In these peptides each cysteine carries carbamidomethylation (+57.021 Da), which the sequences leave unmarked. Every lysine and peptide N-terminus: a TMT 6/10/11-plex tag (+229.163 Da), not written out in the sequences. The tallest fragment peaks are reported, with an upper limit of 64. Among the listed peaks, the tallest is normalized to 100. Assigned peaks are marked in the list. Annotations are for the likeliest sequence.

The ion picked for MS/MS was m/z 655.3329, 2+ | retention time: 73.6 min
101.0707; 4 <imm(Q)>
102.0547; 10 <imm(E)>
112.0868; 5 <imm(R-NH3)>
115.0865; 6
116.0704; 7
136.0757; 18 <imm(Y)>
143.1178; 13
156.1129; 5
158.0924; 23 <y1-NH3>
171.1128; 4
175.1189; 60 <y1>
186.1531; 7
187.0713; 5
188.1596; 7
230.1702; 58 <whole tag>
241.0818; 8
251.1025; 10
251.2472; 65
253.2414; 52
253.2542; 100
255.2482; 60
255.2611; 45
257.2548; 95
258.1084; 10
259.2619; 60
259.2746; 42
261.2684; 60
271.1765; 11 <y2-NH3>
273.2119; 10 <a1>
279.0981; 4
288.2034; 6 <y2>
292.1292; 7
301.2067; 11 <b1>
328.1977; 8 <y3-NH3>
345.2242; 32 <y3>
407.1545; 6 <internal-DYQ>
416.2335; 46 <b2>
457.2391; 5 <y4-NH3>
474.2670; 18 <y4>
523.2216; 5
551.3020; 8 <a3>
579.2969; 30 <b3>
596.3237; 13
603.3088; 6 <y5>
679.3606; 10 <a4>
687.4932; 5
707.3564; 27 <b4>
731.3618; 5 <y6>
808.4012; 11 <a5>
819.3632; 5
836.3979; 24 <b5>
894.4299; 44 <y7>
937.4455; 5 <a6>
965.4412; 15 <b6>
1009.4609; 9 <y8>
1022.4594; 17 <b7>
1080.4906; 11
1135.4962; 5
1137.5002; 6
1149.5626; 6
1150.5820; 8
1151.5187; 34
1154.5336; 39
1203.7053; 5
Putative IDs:
- ADYQEEGLR	0.99
Modifications: only the fixed ones
Chemical formula: C53[13C]4H89N14[15N]O20
Monoisotopic mass: 1308.6513 Da
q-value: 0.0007
Source protein: Actin-related protein 2 (MGAL_10B061565, A0A8B6EGI0)
Species: Mytilus galloprovincialis
Order not fixed by the main ion series: none

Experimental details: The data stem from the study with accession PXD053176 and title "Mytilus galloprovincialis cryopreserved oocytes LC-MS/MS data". The sample was prepared from Mytilus galloprovincialis. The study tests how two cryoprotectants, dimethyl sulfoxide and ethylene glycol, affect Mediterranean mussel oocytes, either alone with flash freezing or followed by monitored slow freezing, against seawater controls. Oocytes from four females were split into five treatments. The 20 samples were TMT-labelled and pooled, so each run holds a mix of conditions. Experimental condition: material: oocytes; multiplexed conditions: seawater control, DMSO 1.5 M, ethylene glycol 1.5 M, each cryoprotectant with flash freezing or monitored slow freezing; fraction: 1. Digestion of the proteins employed trypsin. Data were collected on LTQ Orbitrap Elite.